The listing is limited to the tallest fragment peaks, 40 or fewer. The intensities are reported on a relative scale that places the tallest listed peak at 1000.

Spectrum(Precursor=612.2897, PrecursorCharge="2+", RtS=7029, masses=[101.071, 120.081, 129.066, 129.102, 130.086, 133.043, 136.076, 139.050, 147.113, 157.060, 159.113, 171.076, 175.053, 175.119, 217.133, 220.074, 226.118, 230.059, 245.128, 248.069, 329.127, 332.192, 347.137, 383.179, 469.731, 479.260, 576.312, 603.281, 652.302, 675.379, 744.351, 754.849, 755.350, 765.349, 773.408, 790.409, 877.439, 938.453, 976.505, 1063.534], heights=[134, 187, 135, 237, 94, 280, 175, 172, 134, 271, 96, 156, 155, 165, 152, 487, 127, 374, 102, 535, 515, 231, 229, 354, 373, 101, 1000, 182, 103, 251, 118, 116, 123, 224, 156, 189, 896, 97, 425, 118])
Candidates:
1. C[Carbamidomethyl]SVSDVPFGGAK [high, 99%]
Mass error: -0.3 ppm; Explained intensity: 70%; Bond coverage: 9 of 11; Source protein: glutamate dehydrogenase [NAD(P)(+)] (bma-gdh-1.1, A0A0K0JSW1); Protein positions: 157-168; Protein's organism: Brugia malayi; Measured neutral mass: 1222.565 Da; Order not fixed by the main ion series: G9-A11
Peak assignments: {"int. GA-CO": 101.071, "immonium F": 120.081, "int. GA": 129.066, "y1-H2O": 129.102, "y1-NH3": 130.086, "a1": 133.043, "y1": 147.113, "int. PF-CO": 217.133, "a2": 220.074, "b2-H2O": 230.059, "int. PF": 245.128, "b2": 248.069, "b3-H2O": 329.127, "y4": 332.192, "b3": 347.137, "y5": 479.260, "y6": 576.312, "precursor-H2O²⁺": 603.281, "y7": 675.379, "y8": 790.409, "y9": 877.439, "y10": 976.505, "y11": 1063.534}

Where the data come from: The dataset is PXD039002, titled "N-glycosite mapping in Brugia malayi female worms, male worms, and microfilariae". The sample originates from Brugia malayi. Sample details: material: whole worms; time: adult male; treatment: PNGase F deglycosylation in 18O water; extract: total tryptic peptides (no enrichment). Cleaved with trypsin. Source instrument: Q Exactive.